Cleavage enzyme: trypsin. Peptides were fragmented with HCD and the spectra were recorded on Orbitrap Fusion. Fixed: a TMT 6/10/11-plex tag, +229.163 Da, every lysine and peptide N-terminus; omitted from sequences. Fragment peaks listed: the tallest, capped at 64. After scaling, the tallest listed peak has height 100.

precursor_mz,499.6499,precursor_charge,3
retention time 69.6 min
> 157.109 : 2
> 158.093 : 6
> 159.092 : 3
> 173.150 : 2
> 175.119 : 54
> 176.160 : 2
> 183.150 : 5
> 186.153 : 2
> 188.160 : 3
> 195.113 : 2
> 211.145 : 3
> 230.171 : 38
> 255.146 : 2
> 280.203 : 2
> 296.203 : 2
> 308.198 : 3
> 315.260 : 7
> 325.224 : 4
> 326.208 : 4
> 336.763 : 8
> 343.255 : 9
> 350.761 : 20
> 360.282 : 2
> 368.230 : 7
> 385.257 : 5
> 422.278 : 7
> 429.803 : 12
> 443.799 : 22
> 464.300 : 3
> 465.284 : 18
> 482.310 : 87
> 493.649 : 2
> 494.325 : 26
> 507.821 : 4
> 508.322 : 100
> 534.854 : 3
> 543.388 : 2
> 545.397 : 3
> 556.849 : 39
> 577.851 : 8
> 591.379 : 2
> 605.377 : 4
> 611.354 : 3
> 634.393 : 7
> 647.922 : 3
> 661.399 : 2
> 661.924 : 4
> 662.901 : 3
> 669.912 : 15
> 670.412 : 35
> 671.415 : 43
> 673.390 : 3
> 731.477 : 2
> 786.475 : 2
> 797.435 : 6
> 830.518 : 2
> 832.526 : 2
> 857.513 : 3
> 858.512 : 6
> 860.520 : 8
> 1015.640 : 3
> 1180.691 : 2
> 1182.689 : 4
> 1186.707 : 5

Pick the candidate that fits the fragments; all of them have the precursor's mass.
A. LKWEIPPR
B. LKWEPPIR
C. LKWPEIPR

Answer B: LKWEPPIR. b and y ion matches: 11 for A, 14 for B and 10 for C.

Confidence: firm
Fragment matches:
- 157.109: y1-18
- 158.093: y1-17
- 159.092: immonium W
- 175.119: y1
- 183.150: internal PI-28
- 195.113: internal PP
- 211.145: internal PI
- 230.171: cleaved tag
- 308.198: internal PPI
- 315.260: a1
- 343.255: b1
- 350.761: b2(2+)
- 368.230: y3-17
- 385.257: y3
- 443.799: b3(2+)
- 464.300: y4-18
- 465.284: y4-17
- 482.310: y4
- 493.649: parent-18(3+)
- 508.322: b4(2+)
- 556.849: b5(2+)
- 577.851: y7(2+)
- 605.377: b6(2+)
- 611.354: y5
- 661.924: b7(2+)
- 673.390: internal KWE
- 797.435: y6
- 1015.640: b4